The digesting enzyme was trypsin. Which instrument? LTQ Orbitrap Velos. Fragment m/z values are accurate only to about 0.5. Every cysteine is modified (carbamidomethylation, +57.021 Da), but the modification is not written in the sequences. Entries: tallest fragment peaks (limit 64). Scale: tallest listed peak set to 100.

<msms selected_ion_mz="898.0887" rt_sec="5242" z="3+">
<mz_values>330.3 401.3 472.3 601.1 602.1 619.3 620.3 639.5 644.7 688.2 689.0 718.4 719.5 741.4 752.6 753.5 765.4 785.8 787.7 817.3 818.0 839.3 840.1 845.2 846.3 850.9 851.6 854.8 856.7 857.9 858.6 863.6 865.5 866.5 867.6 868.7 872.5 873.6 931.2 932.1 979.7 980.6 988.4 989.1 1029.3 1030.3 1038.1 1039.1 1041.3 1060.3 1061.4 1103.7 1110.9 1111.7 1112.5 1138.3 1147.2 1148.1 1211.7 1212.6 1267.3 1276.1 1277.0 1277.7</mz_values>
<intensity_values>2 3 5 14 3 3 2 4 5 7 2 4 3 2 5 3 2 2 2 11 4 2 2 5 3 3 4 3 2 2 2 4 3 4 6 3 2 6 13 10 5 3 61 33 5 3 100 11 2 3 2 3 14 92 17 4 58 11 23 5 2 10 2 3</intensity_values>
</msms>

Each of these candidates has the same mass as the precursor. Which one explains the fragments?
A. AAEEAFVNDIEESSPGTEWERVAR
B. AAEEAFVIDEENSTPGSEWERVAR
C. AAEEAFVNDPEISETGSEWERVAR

Which one? A, AAEEAFVNDIEESSPGTEWERVAR. How many b and y ions match? 15 for A, 10 for B and 8 for C.

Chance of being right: 0.99
Fragment annotation: [(988.4, "y17++"), (1110.9, "y19++"), (601.1, "y10++ or b6-H2O"), (931.2, "y16++"), (817.3, "y14++"), (873.6, "y15++"), (472.3, "b5"), (718.4, "b7"), (619.3, "b6"), (1103.7, "y9"), (401.3, "b4")]